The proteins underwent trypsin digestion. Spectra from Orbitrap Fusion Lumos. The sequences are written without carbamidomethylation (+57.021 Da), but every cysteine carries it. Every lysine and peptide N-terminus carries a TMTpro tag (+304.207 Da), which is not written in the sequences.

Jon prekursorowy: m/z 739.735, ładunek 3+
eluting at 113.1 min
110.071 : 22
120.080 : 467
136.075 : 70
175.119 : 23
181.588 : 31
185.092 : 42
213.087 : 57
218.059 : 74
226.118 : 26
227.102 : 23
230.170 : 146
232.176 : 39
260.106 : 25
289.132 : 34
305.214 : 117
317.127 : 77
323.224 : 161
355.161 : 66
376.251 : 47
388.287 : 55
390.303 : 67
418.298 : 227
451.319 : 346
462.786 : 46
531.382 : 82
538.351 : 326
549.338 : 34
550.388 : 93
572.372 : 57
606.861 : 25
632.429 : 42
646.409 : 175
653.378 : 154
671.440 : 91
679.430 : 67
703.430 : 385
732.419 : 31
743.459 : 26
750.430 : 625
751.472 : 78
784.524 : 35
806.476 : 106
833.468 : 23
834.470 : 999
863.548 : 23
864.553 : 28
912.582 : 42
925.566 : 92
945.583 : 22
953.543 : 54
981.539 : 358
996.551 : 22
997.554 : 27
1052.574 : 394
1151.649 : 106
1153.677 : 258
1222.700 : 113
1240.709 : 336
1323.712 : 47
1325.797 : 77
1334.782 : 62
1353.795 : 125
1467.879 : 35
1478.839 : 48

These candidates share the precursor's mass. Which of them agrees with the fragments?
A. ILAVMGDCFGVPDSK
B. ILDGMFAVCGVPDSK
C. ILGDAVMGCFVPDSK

Final answer: B, ILDGMFAVCGVPDSK. How many b and y ions match? 6 for A, 12 for B and 8 for C.

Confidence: near certain, 99%
Marked peaks: {"y1": 451.319, "y2": 538.351, "y3": 653.378, "y4": 750.430, "b1": 418.298, "b2": 531.382, "b3": 646.409, "b4": 703.430, "b5": 834.470, "b6": 981.539, "b7": 1052.574, "b8": 1151.649, "y4-H2O": 732.419, "a1": 390.303, "a5": 806.476, "a6": 953.543, "int PD-CO": 185.092, "int PD": 213.087, "int CG": 218.059, "int VC": 260.106, "int VCG": 317.127, "Imm-F": 120.080, "cleaved tag": 305.214}